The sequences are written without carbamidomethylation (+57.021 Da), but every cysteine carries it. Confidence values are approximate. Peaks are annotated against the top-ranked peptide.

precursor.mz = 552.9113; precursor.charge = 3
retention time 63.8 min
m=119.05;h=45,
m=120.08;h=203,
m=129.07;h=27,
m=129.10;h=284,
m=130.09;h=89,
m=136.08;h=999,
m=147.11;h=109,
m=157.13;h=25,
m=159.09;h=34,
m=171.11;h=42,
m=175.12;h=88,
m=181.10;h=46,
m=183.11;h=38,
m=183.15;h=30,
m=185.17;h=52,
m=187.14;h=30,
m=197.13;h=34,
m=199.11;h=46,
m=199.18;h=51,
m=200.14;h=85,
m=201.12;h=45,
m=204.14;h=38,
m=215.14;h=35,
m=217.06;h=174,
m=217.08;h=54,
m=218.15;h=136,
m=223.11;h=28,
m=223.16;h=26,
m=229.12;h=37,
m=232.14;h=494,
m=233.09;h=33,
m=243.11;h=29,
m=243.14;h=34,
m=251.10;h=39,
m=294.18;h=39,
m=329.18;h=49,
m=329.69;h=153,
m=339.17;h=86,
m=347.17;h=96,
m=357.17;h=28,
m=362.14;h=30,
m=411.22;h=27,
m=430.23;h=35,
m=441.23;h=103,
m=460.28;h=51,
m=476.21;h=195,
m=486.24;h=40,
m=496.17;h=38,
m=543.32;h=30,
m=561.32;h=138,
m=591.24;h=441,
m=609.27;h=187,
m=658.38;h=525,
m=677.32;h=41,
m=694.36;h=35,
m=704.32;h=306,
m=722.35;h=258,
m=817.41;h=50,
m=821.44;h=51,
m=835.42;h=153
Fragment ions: 175.12: y1 +R, 232.14: y2 +G, 347.17: y3 +N(+0.98), 476.21: y4 +E, 591.24: y5 +D, 704.32: y6 +L, 817.41: y7 +I, 251.10: b2 +YS, 233.09: b2-H2O, 362.14: b3-H2O, 223.11: a2, 129.07: internal-GA, 201.12: internal-LD-CO, 217.08: internal-SE, 229.12: internal-LD, 243.11: internal-GAN, 136.08: Y immonium
Sequence: YSESMGANILDEN(+0.98)GR [99%]
Modified residues: deamidation on N13
Chemical formula: C67H105N19O28S
Protein's organism: Streptococcus mutans
Observed mass: 1655.712 Da
Residues whose order the peaks leave open: Y1-S2, E3-N8

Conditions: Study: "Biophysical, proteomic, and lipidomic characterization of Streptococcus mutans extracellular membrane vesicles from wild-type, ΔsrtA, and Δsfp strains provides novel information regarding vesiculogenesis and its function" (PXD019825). Organism: Streptococcus mutans serotype C. Sample details: material: cytoplasmic membrane; medium: Terleckyj defined medium; genotype: srtA deletion. Protein digestion was performed with trypsin. The measurements were made on Q Exactive HF.